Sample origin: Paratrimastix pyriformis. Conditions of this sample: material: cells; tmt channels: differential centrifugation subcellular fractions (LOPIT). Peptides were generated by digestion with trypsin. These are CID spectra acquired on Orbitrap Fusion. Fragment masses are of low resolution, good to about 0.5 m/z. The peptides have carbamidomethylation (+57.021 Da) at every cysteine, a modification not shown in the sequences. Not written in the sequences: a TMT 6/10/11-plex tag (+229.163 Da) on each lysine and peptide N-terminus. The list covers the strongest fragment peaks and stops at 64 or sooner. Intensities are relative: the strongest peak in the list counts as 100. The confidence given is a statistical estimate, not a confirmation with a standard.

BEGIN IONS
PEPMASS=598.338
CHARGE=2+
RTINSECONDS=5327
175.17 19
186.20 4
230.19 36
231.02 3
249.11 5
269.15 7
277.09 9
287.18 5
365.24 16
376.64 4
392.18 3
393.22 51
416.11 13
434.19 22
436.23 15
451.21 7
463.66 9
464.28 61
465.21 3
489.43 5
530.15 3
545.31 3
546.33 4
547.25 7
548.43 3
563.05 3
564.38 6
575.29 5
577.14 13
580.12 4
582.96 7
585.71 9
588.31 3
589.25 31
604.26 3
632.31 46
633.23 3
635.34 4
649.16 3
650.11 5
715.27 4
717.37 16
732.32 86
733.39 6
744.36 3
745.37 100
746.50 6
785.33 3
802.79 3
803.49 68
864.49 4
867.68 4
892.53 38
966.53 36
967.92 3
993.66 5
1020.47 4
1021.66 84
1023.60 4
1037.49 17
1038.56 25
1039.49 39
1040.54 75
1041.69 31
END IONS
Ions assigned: 175.17 is y1 | 451.21 is y3 | 564.38 is y4 | 635.34 is y5 | 732.32 is y6 | 803.49 is y7 | 393.22 is b1 | 464.28 is b2 | 632.31 is b4 | 745.37 is b5 | 892.53 is b6 | 1021.66 is b7 | 287.18 is y2-NH3 | 434.19 is y3-NH3 | 546.33 is y4-H2O | 547.25 is y4-NH3 | 365.24 is a1 | 436.23 is a2 | 717.37 is a5 | 864.49 is a6 | 589.25 is prec-H2O^2 | 465.21 is b2 isotope | 548.43 is y4-NH3 isotope | 633.23 is b4 isotope | 733.39 is y6 isotope | 746.50 is b5 isotope
ID: YAPAIFER
Est. probability: 99%
Modifications: only the fixed ones
Chemical formula: C54[13C]4H87N12[15N]O14
Monoisotopic mass: 1194.6600 Da
Source protein: Ubiquitin hydrolase (PAPYR_2143, A0ABQ8UTZ8)
Position in protein: 223-230
Species: Paratrimastix pyriformis
Neutral mass: 1194.661 Da
Stretches of unproven order: none